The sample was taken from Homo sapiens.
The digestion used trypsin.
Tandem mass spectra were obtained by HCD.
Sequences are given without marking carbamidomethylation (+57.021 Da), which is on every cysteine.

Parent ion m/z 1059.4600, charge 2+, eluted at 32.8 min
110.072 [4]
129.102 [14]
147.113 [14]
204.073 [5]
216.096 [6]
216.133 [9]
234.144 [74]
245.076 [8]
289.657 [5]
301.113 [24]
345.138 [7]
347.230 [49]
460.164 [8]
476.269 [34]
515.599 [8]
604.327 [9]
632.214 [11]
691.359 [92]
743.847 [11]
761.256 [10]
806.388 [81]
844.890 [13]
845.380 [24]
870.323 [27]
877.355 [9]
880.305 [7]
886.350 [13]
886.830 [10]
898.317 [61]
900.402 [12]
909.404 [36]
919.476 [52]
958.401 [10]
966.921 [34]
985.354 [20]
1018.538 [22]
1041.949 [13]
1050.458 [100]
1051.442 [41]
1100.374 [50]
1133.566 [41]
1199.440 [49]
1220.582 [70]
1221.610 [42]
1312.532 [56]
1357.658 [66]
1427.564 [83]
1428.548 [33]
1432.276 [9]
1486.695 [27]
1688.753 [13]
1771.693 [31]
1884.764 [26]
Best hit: ANDESN(+0.98)EHSDVIDSQELSK
Assignment confidence: 99%
Elemental formula: C84H132N24O40; Precursor error: +1.0 ppm; Intensity explained: 88%; Backbone bonds with an ion: 16 of 18; From protein: Osteopontin (SPP1, P10451); Position in protein: 250-268; Organism: Homo sapiens
Explained peaks:
| m/z | ion |
|---|---|
| 110.072 | imm H |
| 129.102 | y1-H2O+ |
| 147.113 | y1+ |
| 216.096 | int SQ |
| 216.133 | y2-H2O+ |
| 234.144 | y2+ |
| 245.076 | int DE |
| 301.113 | b3+ |
| 345.138 | int SQE |
| 347.230 | y3+ |
| 460.164 | int DSQE |
| 476.269 | y4+ |
| 604.327 | y5+ |
| 632.214 | b6+ |
| 691.359 | y6+ |
| 743.847 | y13++ |
| 761.256 | b7+ |
| 806.388 | y7+ |
| 844.890 | y15++ |
| 870.323 | a8+ |
| 877.355 | b16-H2O++ |
| 880.305 | b8-H2O+ |
| 886.350 | b16++ |
| 898.317 | b8+ |
| 900.402 | y16-H2O++ |
| 909.404 | y16++ |
| 919.476 | y8+ |
| 958.401 | y17-NH3++ |
| 966.921 | y17++ |
| 985.354 | b9+ |
| 1018.538 | y9+ |
| 1050.458 | precursor-H2O++ |
| 1100.374 | b10+ |
| 1133.566 | y10+ |
| 1199.440 | b11+ |
| 1220.582 | y11+ |
| 1312.532 | b12+ |
| 1357.658 | y12+ |
| 1427.564 | b13+ |
| 1486.695 | y13+ |
| 1688.753 | y15+ |
| 1771.693 | b16+ |
| 1884.764 | b17+ |